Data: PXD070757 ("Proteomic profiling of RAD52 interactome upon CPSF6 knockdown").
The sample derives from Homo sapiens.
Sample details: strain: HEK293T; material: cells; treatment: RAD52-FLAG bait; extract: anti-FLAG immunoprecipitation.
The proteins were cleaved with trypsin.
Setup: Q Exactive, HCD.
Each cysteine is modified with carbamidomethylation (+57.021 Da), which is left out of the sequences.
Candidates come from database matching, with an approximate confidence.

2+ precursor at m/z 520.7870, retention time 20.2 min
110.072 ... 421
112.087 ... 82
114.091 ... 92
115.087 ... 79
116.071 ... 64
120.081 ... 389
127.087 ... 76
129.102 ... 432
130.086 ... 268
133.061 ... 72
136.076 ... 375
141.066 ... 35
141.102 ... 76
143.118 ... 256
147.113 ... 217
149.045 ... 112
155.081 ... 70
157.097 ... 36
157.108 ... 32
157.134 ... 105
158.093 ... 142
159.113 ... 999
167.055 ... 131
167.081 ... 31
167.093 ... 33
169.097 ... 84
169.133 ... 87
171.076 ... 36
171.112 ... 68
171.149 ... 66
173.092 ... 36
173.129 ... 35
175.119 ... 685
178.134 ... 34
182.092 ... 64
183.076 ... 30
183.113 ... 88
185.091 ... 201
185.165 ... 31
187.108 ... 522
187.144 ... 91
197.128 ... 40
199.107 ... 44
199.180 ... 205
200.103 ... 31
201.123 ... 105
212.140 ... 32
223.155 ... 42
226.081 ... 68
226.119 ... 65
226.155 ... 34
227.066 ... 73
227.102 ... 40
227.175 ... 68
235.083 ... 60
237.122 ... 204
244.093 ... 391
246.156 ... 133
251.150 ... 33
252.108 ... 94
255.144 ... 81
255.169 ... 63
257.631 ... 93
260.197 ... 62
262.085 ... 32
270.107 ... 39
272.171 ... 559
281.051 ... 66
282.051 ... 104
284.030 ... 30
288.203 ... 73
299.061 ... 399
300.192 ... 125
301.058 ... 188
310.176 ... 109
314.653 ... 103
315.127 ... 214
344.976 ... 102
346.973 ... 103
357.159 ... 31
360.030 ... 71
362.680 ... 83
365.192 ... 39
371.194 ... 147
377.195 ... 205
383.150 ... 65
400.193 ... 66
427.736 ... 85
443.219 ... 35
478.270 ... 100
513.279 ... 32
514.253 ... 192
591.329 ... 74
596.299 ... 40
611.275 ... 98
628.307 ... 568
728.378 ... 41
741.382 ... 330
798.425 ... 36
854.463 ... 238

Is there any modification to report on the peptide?
No, none to report.

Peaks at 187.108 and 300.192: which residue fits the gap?
The residue mass of leucine or isoleucine (L/I) is 113.084, which matches the gap of 113.084.

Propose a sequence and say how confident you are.
SVILNHMAR (high)

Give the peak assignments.
m/z 175.12: y1
m/z 246.16: y2
m/z 377.20: y3
m/z 514.25: y4
m/z 257.63: y4++
m/z 314.65: y5++
m/z 741.38: y6
m/z 371.19: y6++
m/z 854.46: y7
m/z 427.74: y7++
m/z 187.11: b2
m/z 300.19: b3
m/z 157.11: y1-H2O
m/z 158.09: y1-NH3
m/z 611.28: y5-NH3
m/z 362.68: y6-NH3++
m/z 169.10: b2-H2O
m/z 159.11: a2
m/z 365.19: int(LNH)
m/z 383.15: int(NHM)
m/z 110.07: immonium H
m/z 112.09: immonium R-NH3

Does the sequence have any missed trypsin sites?
No.

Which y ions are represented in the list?
y1, y2, y3, y4, y5, y6 and y7.